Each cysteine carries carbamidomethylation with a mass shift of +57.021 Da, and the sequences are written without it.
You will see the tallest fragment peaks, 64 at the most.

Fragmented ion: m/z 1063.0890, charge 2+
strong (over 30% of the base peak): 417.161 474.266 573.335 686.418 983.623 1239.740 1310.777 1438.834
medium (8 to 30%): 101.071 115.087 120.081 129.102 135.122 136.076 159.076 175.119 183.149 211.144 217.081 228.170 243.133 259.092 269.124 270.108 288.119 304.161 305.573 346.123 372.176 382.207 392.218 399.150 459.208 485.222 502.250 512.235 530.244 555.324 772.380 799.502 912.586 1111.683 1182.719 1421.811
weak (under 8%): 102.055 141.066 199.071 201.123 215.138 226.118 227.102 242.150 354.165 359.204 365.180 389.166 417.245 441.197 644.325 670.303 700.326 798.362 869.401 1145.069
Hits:
  ASEELR[+0.9840]QAGAQALILVGLER 90%
Precursor mass error: +4.5 ppm | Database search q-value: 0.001 | Measured neutral mass: 2124.163 Da
Peak labels:
175.119,y1
304.161,y2
417.245,y3
474.266,y4
573.335,y5
686.418,y6
799.502,y7
912.586,y8
983.623,y9
1111.683,y10
1182.719,y11
1239.740,y12
1310.777,y13
1438.834,y14
159.076,b2
288.119,b3
417.161,b4
530.244,b5
555.324,y5-18
1421.811,y14-17
141.066,b2-18
270.108,b3-18
399.150,b4-18
512.235,b5-18
670.303,b6-17
798.362,b7-17
869.401,b8-17
389.166,a4
502.250,a5
199.071,SE-18 internal
215.138,EL-28 internal
217.081,SE internal
243.133,EL internal
259.092,EE internal
346.123,SEE internal
354.165,EEL-18 internal
372.176,EEL internal
459.208,SEEL internal
101.071,immonium Q
102.055,immonium E

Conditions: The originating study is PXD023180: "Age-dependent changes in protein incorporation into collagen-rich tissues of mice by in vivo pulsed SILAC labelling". The sample material stems from Mus musculus. Sample details: treatment: pulsed SILAC heavy lysine diet. The digestion used trypsin. Fragmentation type: HCD.